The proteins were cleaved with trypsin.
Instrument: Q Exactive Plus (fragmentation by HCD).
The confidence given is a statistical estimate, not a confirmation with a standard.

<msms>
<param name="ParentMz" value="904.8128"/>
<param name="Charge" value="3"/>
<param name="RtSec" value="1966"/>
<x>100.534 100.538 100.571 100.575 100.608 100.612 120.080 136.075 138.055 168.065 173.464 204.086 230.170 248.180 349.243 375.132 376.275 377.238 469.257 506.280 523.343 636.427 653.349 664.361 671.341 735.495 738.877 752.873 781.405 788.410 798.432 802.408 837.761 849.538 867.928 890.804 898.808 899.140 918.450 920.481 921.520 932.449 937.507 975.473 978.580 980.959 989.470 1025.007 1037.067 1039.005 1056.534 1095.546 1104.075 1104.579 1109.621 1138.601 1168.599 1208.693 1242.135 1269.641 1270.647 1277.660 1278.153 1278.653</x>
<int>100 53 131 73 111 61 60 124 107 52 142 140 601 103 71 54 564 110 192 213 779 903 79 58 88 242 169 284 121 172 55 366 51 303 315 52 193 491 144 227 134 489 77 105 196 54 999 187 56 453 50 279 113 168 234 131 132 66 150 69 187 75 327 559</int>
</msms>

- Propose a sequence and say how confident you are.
    [TMT6plex]-FEFQRPYGSYVMENVLFK[TMT6plex] (firm, 99%)

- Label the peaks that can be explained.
  immonium F (120.08), immonium Y (136.08), tag ion (230.17), a1 (349.24), int MEN (375.13), y1 (376.28), b1 (377.24), b5++ (469.26), b2 (506.28), y2 (523.34), y3 (636.43), b3 (653.35), b9++ (671.34), y4 (735.50), b10++ (752.87), b4 (781.41), b11++ (802.41), y5 (849.54), b12++ (867.93), p-H2O+++ (898.81), p-NH3+++ (899.14), b5-NH3 (920.48), b13++ (932.45), b5 (937.51), y6 (978.58), b14-NH3++ (980.96), b14++ (989.47), b15++ (1039.01), b16++ (1095.55), y16++ (1104.08), y16++ M+1 (1104.58), y7 (1109.62), y17++ (1168.60), y8 (1208.69)

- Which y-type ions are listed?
  y1, y2, y3, y4, y5, y6, y7, y8, y16 and y17.

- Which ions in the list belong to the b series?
  b1, b2, b3, b4, b5, b9, b10, b11, b12, b13, b14, b15 and b16.

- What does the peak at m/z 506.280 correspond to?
  The m/z 506.280 peak is b2, meaning the first 2 residues (FE), charge 1+.